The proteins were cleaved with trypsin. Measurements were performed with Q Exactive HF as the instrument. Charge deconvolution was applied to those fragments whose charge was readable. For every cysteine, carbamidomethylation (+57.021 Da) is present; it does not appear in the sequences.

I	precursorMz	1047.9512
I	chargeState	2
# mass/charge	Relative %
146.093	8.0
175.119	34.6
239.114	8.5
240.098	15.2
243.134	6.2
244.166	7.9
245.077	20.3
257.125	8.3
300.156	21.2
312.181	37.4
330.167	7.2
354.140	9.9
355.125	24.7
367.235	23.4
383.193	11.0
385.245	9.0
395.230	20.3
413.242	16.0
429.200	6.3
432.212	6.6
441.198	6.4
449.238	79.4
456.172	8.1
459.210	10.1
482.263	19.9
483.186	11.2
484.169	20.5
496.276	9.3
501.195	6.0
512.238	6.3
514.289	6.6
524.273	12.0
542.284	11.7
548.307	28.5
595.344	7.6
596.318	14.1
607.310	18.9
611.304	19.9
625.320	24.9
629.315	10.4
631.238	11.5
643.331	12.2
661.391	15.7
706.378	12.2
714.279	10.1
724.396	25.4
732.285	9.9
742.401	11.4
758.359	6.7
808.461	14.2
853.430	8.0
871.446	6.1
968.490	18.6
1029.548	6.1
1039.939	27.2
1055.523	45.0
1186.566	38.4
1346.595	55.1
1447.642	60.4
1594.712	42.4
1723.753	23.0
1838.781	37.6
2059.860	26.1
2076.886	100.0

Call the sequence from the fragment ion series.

Converting the precursor at m/z 1047.9512 (2+) to neutral mass gives 2093.888 Da.

y ions: C-terminus first, starting mass water plus a proton (19.018):
y1 175.119: +156.101 = R
y2 312.181: +137.062 = H
y3 449.238: +137.057 = H
y4 548.307: +99.069 = V
y5 661.391: +113.084 = L/I
y6 808.461: +147.070 = F
y7 968.490: +160.029 = C(+57.02)
y8 1055.523: +87.033 = S
y9 1186.566: +131.043 = M
y10 1346.595: +160.029 = C(+57.02)
y11 1447.642: +101.047 = T
y12 1594.712: +147.070 = F
y13 1723.753: +129.041 = E
y14 1838.781: +115.028 = D
Last y ion to MH+: 256.11 = a mass that would fit Q + Q

The b series goes from the N-terminus, and its starting value is a proton (1.007):
b2 257.125: +256.118 = a mass that would fit Q + Q
b4 501.195: +244.070 = a gap consistent with D + E, or M(+15.99) + P

So far the sequence reads {256.118}DEFTCMSCFLVHHR, with masses in place of the unread parts. Mass does not tell L from I, so L stands for either.

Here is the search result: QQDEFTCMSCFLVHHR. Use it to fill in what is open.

- QQ: calculated 256.117, observed 256.118
Whole peptide: calculated 2093.887 Da, measured 2093.888.

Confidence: near certain
Assigned peaks:
175.119 y1
239.114 b2-H2O
240.098 b2-NH3
245.077 internal DE
257.125 b2
312.181 y2
354.140 b3-H2O
355.125 b3-NH3
432.212 y3-NH3
449.238 y3
483.186 b4-H2O
484.169 b4-NH3
501.195 b4
548.307 y4
631.238 b5-NH3
661.391 y5
732.285 b6-NH3
808.461 y6
968.490 y7
1055.523 y8
1186.566 y9
1346.595 y10
1447.642 y11
1594.712 y12
1723.753 y13
1838.781 y14